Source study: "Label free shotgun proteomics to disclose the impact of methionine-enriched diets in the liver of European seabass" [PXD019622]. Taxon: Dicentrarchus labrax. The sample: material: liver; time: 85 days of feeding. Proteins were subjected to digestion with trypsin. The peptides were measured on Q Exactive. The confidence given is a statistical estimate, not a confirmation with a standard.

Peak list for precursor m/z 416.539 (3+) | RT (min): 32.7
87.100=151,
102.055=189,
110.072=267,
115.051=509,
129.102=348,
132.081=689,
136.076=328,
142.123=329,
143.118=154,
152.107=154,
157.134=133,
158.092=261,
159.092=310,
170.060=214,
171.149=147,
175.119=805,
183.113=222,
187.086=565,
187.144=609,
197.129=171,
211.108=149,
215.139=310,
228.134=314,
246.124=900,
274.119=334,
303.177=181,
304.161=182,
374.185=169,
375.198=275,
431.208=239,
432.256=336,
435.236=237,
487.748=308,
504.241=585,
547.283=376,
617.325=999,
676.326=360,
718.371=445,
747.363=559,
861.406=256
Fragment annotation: 102.055: imm E; 158.092: y1-NH3; 159.092: imm W; 175.119: y1; 246.124: a2; 274.119: b2; 304.161: y2; 374.185: y6^2; 431.208: y7^2; 432.256: y3; 487.748: y8^2; 547.283: y4; 676.326: y5; 747.363: y6; 861.406: y7
Likeliest peptide: SWLNAEDKER, confident
Modified residues: none
Monoisotopic mass: 1246.5942 Da
Matched intensity: 40%
Protein's organism: Dicentrarchus labrax
Observed mass: 1246.595 Da
Order taken from the database: S1-W2